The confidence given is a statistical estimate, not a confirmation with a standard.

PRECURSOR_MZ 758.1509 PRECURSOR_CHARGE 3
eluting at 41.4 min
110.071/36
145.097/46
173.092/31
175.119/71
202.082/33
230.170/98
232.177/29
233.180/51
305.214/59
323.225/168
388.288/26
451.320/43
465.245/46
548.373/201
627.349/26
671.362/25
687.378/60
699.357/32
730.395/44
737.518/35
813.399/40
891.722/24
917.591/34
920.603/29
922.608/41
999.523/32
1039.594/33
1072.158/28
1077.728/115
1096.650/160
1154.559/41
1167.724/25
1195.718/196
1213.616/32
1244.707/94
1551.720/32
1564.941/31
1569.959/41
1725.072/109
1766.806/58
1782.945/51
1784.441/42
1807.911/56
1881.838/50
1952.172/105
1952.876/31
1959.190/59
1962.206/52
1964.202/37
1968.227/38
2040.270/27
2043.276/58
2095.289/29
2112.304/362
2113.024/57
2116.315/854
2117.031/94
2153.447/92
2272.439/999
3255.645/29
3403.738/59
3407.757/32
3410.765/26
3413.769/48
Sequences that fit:
1. (+304.21)-K(+304.21)TEEVPK(+304.21)PK(+304.21) | 99%
Calculated monoisotopic mass: 2271.4308 Da
Share of listed intensity explained: 34%
Protein match: Calpastatin (Cast, P27321)
Position in protein: 699-707
Observed mass: 2271.431 Da
Order not fixed by the main ion series: T2-E4, P6-K7
Fragment assignments:
451.320  y1
548.373  y2
1077.728  y4
737.518  b1
1096.650  b4
1195.718  b5
1725.072  b7
1167.724  a5
2272.439  p
305.214  whole tag

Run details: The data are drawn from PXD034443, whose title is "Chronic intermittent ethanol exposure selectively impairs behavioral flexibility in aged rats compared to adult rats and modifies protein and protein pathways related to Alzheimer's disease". This one is from Rattus norvegicus. Recorded for this sample: material: hippocampus; time: young adult (8 weeks old at start); tmt mix: ethanol gavage and water gavage rats; fraction: 11. Cleaved with trypsin. MS used: Q Exactive HF.